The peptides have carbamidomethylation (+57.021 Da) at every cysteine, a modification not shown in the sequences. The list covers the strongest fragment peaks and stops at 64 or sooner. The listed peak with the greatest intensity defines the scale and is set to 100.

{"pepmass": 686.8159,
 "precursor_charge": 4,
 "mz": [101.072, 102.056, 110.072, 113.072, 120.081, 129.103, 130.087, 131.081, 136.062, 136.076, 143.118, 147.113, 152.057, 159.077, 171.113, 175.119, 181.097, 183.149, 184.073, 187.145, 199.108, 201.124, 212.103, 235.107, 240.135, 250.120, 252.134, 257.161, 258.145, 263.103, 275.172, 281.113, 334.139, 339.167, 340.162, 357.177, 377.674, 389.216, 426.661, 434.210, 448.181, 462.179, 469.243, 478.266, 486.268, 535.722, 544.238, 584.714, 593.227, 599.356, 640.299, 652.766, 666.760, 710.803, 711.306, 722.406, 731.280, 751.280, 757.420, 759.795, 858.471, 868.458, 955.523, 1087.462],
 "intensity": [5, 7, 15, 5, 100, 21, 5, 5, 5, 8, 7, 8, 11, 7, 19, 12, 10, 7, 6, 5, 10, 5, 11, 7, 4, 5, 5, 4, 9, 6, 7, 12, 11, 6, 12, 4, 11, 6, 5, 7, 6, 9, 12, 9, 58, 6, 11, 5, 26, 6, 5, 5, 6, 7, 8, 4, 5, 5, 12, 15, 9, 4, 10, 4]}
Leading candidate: NYRHS[Phospho]NAFDFEGLGTPTASLPNQK [very high]
Mods: phosphorylation on S5
Calculated monoisotopic mass: 2743.2392 Da
Precursor error: -1.7 ppm
Bond coverage: 16 of 23
Residues whose order the peaks leave open: N1-R3, H4-N6, L13-T15, A18-S19
Explained peaks: 147.113 [y(1) +K] | 275.172 [y(2) +Q] | 389.216 [y(3) +N] | 486.268 [y(4) +P] | 599.356 [y(5) +L] | 757.420 [y(7) +AS] | 858.471 [y(8) +T] | 955.523 [y(9) +P] | 478.266 [y(9)++] | 434.210 [b(3) +NYR] | 426.661 [b(6)++ +HS[Phospho]N] | 462.179 [b(7)++ +A] | 535.722 [b(8)++ +F] | 593.227 [b(9)++ +D] | 666.760 [b(10)++ +F] | 731.280 [b(11)++ +E] | 759.795 [b(12)++ +G] | 129.103 [y(1)-H2O] | 130.087 [y(1)-NH3] | 257.161 [y(2)-H2O] | 258.145 [y(2)-NH3] | 469.243 [y(4)-NH3] | 640.299 [b(5)-H3PO4] | 377.674 [b(6)-H3PO4++] | 544.238 [b(9)-H3PO4++] | 584.714 [b(9)-NH3++] | 710.803 [b(12)-H3PO4++] | 751.280 [b(12)-NH3++] | 250.120 [a(2)] | 131.081 [int GT-CO] | 143.118 [int GL-CO] | 159.077 [int GT] | 171.113 [int GL] | 181.097 [int TP-H2O] | 199.108 [int TP] | 201.124 [int SL] | 212.103 [int PN] | 235.107 [int FD-CO] | 263.103 [int FD] | 334.139 [int AFD] | 340.162 [int PNQ] | 357.177 [int EGLG] | 448.181 [int NAFD] | 101.072 [Q immonium] | 102.056 [E immonium] | 110.072 [H immonium] | 120.081 [F immonium] | 136.076 [Y immonium] | 711.306 [b(12)-H3PO4++ iso1]

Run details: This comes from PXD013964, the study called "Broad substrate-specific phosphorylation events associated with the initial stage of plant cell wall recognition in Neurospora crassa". The sample comes from Neurospora crassa. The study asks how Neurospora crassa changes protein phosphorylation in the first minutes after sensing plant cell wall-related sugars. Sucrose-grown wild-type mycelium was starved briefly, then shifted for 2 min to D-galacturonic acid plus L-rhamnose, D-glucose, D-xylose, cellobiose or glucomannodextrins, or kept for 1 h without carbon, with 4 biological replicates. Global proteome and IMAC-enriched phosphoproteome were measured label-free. The sample: strain: FGSC 2489; genotype: wild type; medium: Vogel's salts, pre-grown on 2% sucrose; treatment: D-xylose; dose: 2 mM; time: 2 minute; extract: IMAC phosphopeptide enrichment. Measured on Q Exactive.